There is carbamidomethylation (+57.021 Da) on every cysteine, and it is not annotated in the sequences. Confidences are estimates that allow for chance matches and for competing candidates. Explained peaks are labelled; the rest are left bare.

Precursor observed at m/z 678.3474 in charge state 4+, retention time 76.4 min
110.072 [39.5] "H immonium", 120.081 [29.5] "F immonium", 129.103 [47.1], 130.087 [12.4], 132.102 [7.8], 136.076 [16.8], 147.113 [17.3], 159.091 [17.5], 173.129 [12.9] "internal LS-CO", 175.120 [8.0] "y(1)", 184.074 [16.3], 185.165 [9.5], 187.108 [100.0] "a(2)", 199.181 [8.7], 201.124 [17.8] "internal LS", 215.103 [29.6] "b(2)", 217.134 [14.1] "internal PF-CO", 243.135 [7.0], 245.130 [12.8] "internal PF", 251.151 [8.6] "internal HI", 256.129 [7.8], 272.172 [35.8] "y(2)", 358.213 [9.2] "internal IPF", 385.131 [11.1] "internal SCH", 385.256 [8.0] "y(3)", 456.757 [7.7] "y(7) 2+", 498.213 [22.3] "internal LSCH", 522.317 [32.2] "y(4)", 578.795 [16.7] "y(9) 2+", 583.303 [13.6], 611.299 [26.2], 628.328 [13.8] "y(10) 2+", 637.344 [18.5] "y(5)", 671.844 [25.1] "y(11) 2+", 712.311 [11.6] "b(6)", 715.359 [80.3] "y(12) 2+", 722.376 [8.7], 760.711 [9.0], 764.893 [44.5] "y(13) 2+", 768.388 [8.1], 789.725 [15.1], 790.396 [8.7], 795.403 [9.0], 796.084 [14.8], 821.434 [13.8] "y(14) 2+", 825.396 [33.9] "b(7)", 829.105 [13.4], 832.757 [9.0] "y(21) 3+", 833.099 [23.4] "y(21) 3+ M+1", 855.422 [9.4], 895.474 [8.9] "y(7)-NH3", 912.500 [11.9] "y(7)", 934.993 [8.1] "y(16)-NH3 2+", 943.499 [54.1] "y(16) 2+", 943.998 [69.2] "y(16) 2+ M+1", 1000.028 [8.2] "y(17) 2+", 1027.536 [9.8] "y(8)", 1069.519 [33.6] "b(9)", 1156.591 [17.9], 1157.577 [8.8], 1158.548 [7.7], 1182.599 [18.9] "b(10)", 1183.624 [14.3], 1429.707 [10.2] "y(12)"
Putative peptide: DVLSCHIPFLVSSVEDFKDHIPR - secure
Modifications: only the fixed ones | Molecular formula: C122H188N32O36S | Theoretical neutral mass: 2709.3585 Da | Backbone bonds with an ion: 16 of 22 | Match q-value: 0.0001 | Protein: Nck-associated protein 1 (nckap1, B0S6R1) | Organism: Danio rerio | Measured neutral mass: 2709.360 Da | Residues whose order the peaks leave open: D1-V2, L3-H6, P8-F9, F17-K18

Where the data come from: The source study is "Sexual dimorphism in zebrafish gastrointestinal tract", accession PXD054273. The sample under study is from Danio rerio. Recorded for this sample: material: gastrointestinal tract. The peptides come from proteins digested with trypsin. Mass spectrometer Q Exactive HF, fragmentation HCD.